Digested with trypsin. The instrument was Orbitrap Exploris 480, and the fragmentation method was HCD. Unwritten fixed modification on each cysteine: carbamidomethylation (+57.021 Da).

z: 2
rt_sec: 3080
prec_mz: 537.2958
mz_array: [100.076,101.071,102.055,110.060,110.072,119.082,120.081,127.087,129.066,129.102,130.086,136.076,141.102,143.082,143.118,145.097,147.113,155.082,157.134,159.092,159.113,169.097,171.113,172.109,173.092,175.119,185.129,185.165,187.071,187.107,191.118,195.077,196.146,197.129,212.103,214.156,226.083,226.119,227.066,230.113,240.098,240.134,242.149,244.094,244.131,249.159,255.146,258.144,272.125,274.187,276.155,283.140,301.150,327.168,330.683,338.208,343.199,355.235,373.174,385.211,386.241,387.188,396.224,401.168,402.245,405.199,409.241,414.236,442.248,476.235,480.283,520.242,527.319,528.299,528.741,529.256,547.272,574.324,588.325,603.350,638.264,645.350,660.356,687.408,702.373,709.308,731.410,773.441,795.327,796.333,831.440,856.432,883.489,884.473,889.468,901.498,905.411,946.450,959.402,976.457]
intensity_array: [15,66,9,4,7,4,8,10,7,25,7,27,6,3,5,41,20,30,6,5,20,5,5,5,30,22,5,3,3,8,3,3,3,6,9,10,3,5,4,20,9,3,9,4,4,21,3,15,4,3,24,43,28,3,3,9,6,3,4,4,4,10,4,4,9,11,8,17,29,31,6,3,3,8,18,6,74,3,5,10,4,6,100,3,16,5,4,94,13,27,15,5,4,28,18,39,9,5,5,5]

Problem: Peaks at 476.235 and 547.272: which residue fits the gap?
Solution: The spacing comes out at 71.037. That corresponds to alanine (A), residue mass 71.037.

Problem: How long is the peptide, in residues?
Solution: It has 10 residues.

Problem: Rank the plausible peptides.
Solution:
- ATQLLAAEEK [99%]

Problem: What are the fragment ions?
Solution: 147.113 (y1); 276.155 (y2); 405.199 (y3); 476.235 (y4); 547.272 (y5); 660.356 (y6); 330.683 (y6^2); 773.441 (y7); 901.498 (y8); 173.092 (b2); 301.150 (b3); 414.236 (b4); 527.319 (b5); 129.102 (y1-H2O); 130.086 (y1-NH3); 258.144 (y2-H2O); 387.188 (y3-H2O); 529.256 (y5-H2O); 883.489 (y8-H2O); 884.473 (y8-NH3); 442.248 (y8-H2O^2); 155.082 (b2-H2O); 283.140 (b3-H2O); 396.224 (b4-H2O); 145.097 (a2); 386.241 (a4); 143.082 (internal AA); 157.134 (internal LA-CO); 185.129 (internal LA); 212.103 (internal TQ-H2O); 214.156 (internal QL-CO); 230.113 (internal TQ); 242.149 (internal QL); 272.125 (internal AAE); 343.199 (internal TQL); 355.235 (internal QLL); 385.211 (internal LAAE); 401.168 (internal AAEE); 101.071 (imm(Q)); 102.055 (imm(E))
Likely also present: QDEGGWQVR (2+), giving 175.119 (y1); 244.094 (b2); 274.187 (y2); 402.245 (y3); 588.325 (y4); 645.350 (y5); 702.373 (y6)